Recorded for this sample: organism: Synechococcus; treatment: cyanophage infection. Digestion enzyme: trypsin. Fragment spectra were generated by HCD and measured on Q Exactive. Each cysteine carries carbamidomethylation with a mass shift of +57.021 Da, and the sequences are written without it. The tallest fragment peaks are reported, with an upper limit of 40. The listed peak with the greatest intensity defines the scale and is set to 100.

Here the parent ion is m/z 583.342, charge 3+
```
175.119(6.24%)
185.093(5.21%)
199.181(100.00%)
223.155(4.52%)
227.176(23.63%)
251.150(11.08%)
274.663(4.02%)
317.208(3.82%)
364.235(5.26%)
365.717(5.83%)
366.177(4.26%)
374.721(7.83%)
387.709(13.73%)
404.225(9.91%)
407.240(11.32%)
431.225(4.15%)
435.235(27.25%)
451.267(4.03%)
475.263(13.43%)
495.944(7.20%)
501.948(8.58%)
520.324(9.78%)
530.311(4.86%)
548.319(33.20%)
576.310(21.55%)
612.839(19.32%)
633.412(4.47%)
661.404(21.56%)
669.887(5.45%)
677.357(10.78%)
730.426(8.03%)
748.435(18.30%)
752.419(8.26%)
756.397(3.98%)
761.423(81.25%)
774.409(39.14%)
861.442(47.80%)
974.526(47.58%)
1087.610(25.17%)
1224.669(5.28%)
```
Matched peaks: 175.119 (y1 +R); 404.225 (y3 +TQ); 475.263 (y4 +A); 576.310 (y5 +T); 677.357 (y6 +T); 774.409 (y7 +P); 387.709 (y7^2); 861.442 (y8 +S); 431.225 (y8^2); 974.526 (y9 +L); 1087.610 (y10 +L); 1224.669 (y11 +H); 612.839 (y11^2); 761.423 (y14^2 +PSL); 227.176 (b2 +LI); 661.404 (b6); 756.397 (y7-H2O); 752.419 (y14-H2O^2); 199.181 (a2); 633.412 (a6); 185.093 (int. PS); 223.155 (int. LH-CO); 251.150 (int. LH); 364.235 (int. LHL); 435.235 (int. PSLH); 451.267 (int. SLHL); 548.319 (int. PSLHL)
ID: LIPSLHLLSPTTATQR
ID confidence: secure, 99%
Molecular formula: C78H134N22O23
Matched intensity: 86%
Backbone bonds with an ion: 11 of 15
Measured neutral mass: 1747.004 Da
Residues whose order the peaks leave open: P3-L5, T14-Q15